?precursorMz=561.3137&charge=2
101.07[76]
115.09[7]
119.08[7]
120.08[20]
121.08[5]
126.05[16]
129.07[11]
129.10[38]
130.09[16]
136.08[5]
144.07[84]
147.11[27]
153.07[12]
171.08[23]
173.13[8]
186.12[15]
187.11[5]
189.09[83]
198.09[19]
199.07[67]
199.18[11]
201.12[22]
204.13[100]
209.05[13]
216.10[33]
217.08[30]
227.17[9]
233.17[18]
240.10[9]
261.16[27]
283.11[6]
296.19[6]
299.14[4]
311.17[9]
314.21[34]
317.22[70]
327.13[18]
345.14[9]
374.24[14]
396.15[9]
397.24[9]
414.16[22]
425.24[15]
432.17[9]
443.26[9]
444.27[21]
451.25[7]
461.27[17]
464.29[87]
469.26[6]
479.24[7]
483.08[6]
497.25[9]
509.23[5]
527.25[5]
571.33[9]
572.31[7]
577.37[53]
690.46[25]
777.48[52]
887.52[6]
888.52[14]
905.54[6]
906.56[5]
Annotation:
y1 147.11
y2 204.13
y3 317.22
y4 464.29
y5 577.37
y6 690.46
y7 777.48
b2 216.10
b3 345.14
b4 432.17
y1-H2O 129.10
y1-NH3 130.09
y2-H2O 186.12
y2-NH3 187.11
y8-H2O 888.52
b2-H2O 198.09
b2-NH3 199.07
b3-H2O 327.13
b4-H2O 414.16
b5-H2O 527.25
internal SI-CO 173.13
internal ES-CO 189.09
internal IL-CO 199.18
internal SI 201.12
internal ES 217.08
internal IL 227.17
internal SIL 314.21
internal ILF 374.24
immonium F 120.08
Likeliest peptide: NTESILFLGK
Confidence: confident, 99%
Molecular formula: C51H84N12O16 | Theoretical neutral mass: 1120.6128 Da | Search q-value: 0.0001 | Organism: Rattus norvegicus | Order taken from the database: N1-T2

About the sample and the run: Organism(s): Rattus norvegicus. Sample details: material: primary hippocampal neurons, immunoprecipitate; time: 10 days in vitro. The digesting enzyme was trypsin. Acquisition was done on Q Exactive HF-X. Processing: isotope clusters collapsed and converted to charge 1; other peaks left as measured.